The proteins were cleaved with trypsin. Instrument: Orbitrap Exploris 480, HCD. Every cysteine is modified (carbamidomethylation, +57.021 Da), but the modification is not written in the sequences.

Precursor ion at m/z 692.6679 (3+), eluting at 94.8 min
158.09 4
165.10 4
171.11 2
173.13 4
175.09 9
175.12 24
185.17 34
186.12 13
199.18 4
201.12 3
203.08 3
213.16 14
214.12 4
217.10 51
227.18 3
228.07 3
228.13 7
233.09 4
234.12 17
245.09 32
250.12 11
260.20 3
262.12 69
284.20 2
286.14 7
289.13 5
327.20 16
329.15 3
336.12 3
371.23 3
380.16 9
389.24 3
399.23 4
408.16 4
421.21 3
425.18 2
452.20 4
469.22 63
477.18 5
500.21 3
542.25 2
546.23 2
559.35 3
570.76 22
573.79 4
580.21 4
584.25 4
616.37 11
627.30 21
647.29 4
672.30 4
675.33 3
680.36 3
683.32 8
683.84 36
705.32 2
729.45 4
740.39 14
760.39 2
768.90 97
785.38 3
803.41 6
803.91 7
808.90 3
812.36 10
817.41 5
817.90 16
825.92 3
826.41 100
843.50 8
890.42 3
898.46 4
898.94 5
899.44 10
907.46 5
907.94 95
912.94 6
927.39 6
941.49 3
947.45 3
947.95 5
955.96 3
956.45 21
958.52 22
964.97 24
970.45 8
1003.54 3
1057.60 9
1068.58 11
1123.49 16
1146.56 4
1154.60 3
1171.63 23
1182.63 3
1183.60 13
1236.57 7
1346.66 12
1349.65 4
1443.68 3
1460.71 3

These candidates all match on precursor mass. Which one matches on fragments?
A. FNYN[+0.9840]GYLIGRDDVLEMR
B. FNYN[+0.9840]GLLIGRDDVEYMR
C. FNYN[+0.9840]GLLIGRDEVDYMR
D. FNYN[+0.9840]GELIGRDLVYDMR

FNYN[+0.9840]GLLIGRDEVDYMR, candidate C.

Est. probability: 99%
What each peak is: 158.09 is y1-NH3, 171.11 is int(GL), 175.12 is y1, 199.18 is int(LL-CO), 227.18 is int(LL), 234.12 is a2, 245.09 is b2-NH3, 262.12 is b2, 284.20 is int(GLL), 286.14 is int(N[+0.9840]GL), 289.13 is y2-NH3, 336.12 is int(YN[+0.9840]G), 399.23 is int(N[+0.9840]GLL), 408.16 is b3-NH3, 425.18 is b3, 452.20 is y3-NH3, 469.22 is y3, 542.25 is y8++, 570.76 is y9++, 580.21 is b5-NH3, 584.25 is y4, 627.30 is y10++, 675.33 is y11-NH3++, 683.32 is y5, 683.84 is y11++, 740.39 is y12++, 760.39 is y13-NH3++, 768.90 is y13++, 812.36 is y6, 817.41 is y14-H2O++, 817.90 is y14-NH3++, 826.41 is y14++, 898.94 is y15-H2O++, 899.44 is y15-NH3++, 907.94 is y15++, 927.39 is y7, 955.96 is y16-H2O++, 956.45 is y16-NH3++, 964.97 is y16++, 1123.49 is y9-NH3, 1236.57 is y10-NH3, 1349.65 is y11-NH3